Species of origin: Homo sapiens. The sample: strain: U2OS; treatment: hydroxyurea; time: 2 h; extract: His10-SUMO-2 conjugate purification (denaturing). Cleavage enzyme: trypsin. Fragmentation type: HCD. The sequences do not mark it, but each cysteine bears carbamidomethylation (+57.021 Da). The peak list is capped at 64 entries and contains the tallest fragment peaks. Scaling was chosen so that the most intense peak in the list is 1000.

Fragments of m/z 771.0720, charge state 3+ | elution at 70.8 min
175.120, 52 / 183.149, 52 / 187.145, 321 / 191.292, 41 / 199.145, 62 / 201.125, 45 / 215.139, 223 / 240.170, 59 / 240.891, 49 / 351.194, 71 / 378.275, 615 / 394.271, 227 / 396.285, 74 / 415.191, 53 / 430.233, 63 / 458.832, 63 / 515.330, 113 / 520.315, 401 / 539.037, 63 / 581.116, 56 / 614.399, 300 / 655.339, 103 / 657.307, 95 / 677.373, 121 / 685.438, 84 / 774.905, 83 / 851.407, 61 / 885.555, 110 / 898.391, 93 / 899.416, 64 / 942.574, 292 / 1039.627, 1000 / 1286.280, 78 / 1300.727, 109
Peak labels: 175.120 y1 | 515.330 y4 | 614.399 y5 | 685.438 y6 | 885.555 y8 | 942.574 y9 | 1039.627 y10 | 520.315 y10²⁺ | 1300.727 y13 | 215.139 b2 | 898.391 b8 | 187.145 a2 | 201.125 internal LS
Match: TLYSTNM[+15.9949]ALSSSPGISAVQLVR (fairly high, 90%)
Modifications: oxidation on M7; Molecular formula: C99H167N27O34S; Calculated mass: 2310.1889 Da; Precursor mass error: +2.3 ppm; Share of listed intensity explained: 59%; Bonds covered: 10 of 21; Protein match: Enhancer of polycomb homolog 2 (EPC2, Q52LR7); Protein positions: 677-698; Organism: Homo sapiens; Measured neutral mass: 2310.194 Da